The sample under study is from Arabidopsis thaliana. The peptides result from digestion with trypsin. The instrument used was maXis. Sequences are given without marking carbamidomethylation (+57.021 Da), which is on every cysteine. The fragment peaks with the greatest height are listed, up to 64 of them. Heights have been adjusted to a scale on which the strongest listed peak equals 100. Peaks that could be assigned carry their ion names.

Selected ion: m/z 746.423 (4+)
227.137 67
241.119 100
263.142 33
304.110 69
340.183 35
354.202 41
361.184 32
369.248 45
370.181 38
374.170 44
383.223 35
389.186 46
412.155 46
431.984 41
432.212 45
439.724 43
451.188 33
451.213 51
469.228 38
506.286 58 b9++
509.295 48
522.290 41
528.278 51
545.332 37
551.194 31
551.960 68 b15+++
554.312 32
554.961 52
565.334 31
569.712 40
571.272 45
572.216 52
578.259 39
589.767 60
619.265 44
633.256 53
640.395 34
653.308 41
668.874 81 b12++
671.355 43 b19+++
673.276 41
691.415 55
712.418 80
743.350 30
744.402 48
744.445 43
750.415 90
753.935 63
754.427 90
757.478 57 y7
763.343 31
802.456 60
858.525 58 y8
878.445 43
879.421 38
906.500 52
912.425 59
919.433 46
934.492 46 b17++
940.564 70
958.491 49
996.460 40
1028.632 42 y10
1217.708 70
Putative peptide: HVLPVPRPDPEVVAM[Oxidation]LTSGLTALIALEK 90%
Modifications: oxidation on M15
Intensity explained: 14%
Cleavages seen: 8 of 27
Residues the ladder does not order: H1-D9, P10-V12, V13-M15, L16-T17, A22-K28